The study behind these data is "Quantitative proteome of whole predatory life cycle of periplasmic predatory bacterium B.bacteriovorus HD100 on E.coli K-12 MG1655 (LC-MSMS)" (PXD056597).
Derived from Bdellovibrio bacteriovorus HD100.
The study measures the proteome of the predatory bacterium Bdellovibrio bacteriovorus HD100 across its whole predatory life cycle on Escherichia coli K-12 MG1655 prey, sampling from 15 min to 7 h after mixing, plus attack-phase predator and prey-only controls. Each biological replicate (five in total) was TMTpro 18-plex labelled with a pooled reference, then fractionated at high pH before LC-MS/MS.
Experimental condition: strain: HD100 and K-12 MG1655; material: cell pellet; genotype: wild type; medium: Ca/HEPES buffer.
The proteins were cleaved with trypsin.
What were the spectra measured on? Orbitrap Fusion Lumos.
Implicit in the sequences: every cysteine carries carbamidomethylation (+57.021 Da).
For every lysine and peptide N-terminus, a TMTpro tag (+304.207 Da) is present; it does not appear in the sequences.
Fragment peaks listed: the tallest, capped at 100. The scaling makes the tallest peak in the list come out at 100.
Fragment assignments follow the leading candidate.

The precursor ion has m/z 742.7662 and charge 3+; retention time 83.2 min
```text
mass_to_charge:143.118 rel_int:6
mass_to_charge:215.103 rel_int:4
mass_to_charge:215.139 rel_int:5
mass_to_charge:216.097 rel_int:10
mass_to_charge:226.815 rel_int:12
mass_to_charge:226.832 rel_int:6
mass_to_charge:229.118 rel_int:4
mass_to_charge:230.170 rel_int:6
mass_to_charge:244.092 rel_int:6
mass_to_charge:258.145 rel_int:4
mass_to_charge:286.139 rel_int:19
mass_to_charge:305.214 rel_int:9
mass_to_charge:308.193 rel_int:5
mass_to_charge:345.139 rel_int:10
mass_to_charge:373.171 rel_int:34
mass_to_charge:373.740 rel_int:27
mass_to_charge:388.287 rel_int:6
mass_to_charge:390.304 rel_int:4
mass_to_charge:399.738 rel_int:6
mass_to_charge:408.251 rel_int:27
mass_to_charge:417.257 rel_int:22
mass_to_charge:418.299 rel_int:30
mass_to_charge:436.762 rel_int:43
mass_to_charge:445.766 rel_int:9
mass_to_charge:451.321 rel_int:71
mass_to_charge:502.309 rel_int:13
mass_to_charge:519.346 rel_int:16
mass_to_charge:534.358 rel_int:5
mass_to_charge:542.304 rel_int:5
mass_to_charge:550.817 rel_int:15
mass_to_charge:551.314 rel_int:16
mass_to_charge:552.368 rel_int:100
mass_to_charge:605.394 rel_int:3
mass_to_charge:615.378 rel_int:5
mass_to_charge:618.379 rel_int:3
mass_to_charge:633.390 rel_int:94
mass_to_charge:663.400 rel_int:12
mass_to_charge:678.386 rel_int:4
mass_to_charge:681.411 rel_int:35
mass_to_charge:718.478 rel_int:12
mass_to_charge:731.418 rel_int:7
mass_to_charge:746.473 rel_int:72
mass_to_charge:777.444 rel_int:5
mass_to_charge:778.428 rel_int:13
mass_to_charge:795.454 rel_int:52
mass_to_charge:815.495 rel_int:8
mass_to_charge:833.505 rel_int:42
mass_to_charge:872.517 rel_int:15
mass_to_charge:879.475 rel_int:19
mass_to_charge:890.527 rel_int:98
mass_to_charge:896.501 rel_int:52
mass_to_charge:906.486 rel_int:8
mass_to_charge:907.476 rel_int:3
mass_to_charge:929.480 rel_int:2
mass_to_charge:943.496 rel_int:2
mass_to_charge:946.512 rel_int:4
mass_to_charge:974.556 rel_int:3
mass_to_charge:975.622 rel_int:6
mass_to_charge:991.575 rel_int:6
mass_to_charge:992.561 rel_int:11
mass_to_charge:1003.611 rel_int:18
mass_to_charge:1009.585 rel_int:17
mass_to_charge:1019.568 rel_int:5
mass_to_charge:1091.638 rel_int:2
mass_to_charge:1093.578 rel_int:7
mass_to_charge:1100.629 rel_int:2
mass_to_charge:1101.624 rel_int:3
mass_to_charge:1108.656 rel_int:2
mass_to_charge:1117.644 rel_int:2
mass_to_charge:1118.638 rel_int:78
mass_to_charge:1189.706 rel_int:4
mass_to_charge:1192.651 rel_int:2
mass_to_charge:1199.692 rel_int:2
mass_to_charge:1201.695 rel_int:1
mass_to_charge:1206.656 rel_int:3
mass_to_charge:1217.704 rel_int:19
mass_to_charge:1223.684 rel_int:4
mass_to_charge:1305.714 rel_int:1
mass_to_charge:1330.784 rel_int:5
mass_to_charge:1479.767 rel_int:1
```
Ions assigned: 451.32: y1 | 552.37: y2 | 681.41: y3 | 795.45: y4 | 896.50: y5 | 1009.59: y6 | 1108.66: y7 | 1223.68: y8 | 418.30: b1 | 519.35: b2 | 633.39: b3 | 746.47: b4 | 833.51: b5 | 890.53: b6 | 1003.61: b7 | 1118.64: b8 | 1217.70: b9 | 1330.78: b10 | 534.36: y2-H2O | 663.40: y3-H2O | 777.44: y4-H2O | 778.43: y4-NH3 | 879.48: y5-NH3 | 991.58: y6-H2O | 992.56: y6-NH3 | 1206.66: y8-NH3 | 615.38: b3-H2O | 815.50: b5-H2O | 872.52: b6-H2O | 1100.63: b8-H2O | 1199.69: b9-H2O | 390.30: a1 | 605.39: a3 | 718.48: a4 | 975.62: a7 | 1189.71: a9 | 215.10: DV internal | 215.14: LT internal | 216.10: TN internal | 229.12: ID internal | 244.09: NE internal | 258.15: LSG internal | 286.14: GID internal | 345.14: TNE internal | 373.17: SGID internal | 305.21: intact tag
Assignment: LTNLSGIDVLTNETK, confident, 99%
PTMs: only the fixed ones | Elemental formula: C85[13C]14H170N20[15N]4O32 | Mass error: +0.2 ppm | Explained intensity: 79% | Cleavages seen: 14 of 14 | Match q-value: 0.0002 | Taxon: Bdellovibrio bacteriovorus | Order not shown by the fragments: none